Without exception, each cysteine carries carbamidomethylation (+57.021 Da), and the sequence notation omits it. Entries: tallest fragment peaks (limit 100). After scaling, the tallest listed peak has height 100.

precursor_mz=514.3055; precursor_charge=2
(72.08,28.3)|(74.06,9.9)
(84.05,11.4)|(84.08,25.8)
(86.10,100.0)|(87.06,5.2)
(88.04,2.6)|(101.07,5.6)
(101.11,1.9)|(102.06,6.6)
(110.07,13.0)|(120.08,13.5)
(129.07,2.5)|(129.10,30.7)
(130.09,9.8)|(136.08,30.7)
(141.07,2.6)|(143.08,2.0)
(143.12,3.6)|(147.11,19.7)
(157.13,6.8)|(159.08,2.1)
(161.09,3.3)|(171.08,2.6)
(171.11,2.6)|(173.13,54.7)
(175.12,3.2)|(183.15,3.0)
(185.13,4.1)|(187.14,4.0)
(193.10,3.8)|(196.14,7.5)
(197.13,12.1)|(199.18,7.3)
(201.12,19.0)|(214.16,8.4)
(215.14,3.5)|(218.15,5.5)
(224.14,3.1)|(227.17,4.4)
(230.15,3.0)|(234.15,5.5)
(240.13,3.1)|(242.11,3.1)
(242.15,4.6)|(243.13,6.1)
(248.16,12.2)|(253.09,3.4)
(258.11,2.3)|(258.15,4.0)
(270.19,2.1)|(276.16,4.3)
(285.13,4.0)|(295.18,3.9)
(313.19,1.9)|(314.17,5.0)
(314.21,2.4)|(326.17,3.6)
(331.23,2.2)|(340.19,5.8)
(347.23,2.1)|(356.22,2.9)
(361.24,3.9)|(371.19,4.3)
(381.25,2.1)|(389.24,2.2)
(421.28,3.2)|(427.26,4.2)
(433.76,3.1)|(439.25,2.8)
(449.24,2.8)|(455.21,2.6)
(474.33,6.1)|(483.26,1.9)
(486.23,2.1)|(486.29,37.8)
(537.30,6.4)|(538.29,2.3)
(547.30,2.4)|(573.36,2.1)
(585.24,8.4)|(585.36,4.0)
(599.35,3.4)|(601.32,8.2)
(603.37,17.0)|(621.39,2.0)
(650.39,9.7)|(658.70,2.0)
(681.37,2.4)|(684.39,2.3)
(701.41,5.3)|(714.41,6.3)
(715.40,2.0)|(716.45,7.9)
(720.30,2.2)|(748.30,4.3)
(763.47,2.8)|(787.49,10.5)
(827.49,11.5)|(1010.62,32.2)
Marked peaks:
m/z 147.11: y(1)
m/z 276.16: y(2)
m/z 389.24: y(3)
m/z 486.29: y(4)
m/z 601.32: y(5)
m/z 714.41: y(6)
m/z 827.49: y(7)
m/z 201.12: b(2)
m/z 314.21: b(3)
m/z 129.10: y(1)-H2O
m/z 130.09: y(1)-NH3
m/z 258.15: y(2)-H2O
m/z 173.13: a(2)
m/z 326.17: internal-LDP
m/z 340.19: internal-PLE
m/z 439.25: internal-LLDP
m/z 455.21: internal-DPLE
m/z 84.05: imm E-H2O
m/z 84.08: imm K-NH3
m/z 86.10: imm L/I
m/z 88.04: imm D
m/z 101.11: imm K
m/z 102.06: imm E
Proposed peptide: SILLDPLEK
Certainty: 99%
Modified residues: none
Formula: C47H82N10O15
Intensity explained: 46%
Bond coverage: 7 of 8
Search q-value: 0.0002
Protein's organism: Candida albicans
Observed mass: 1026.596 Da
Probably co-isolated: QLAIELLTK (2+), giving b(2) 242.15, y(2) 248.16, b(3) 313.19, y(3) 361.24, y(4) 474.33, y(5) 603.37

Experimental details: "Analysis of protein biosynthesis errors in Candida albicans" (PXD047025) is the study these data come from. Biological source: Candida albicans. Sample conditions: strain: T0; genotype: wild type; material: cells; medium: YPD; time: exponential phase (OD 1.0-1.5). The digesting enzyme was trypsin. Spectrometer: Q Exactive.